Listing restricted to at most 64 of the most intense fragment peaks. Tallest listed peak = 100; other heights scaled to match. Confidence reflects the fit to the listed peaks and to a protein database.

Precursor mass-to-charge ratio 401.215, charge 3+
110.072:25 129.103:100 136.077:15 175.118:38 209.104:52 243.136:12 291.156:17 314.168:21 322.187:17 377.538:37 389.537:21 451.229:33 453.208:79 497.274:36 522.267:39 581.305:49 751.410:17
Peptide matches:
- AHLEAVKYDR (prob. 99%)
Modifications: none
Formula: C53H84N16O16
Matched intensity: 80%
Cleavages seen: 8 of 9
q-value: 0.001
Protein match: Acetyl-CoA synthase subunit gamma (CPZ25_018695, A0A4V1GMH0)
Species: Eubacterium maltosivorans
Peptide ends: one end was not made by the enzyme
Annotated peaks: {"Imm-H": 110.072, "Imm-Y": 136.077, "y1": 175.118, "b2": 209.104, "internal-LE": 243.136, "y4^2": 291.156, "internal-LEA": 314.168, "b3": 322.187, "y9^3": 377.538, "b4": 451.229, "y3": 453.208, "y8^2": 497.274, "b5": 522.267, "y4": 581.305, "y6": 751.410}

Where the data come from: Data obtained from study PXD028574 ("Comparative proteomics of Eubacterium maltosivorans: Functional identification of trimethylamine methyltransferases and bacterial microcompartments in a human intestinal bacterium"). Sample: Eubacterium maltosivorans. Recorded for this sample: material: cells; medium: basal medium with 2.5 g/L peptone and 2.5 g/L yeast extract; treatment: carnitine; dose: 20 mM; time: late exponential phase. Peptides were generated by digestion with trypsin. The measurements used Orbitrap Exploris 480 as the mass spectrometer and HCD for fragmentation.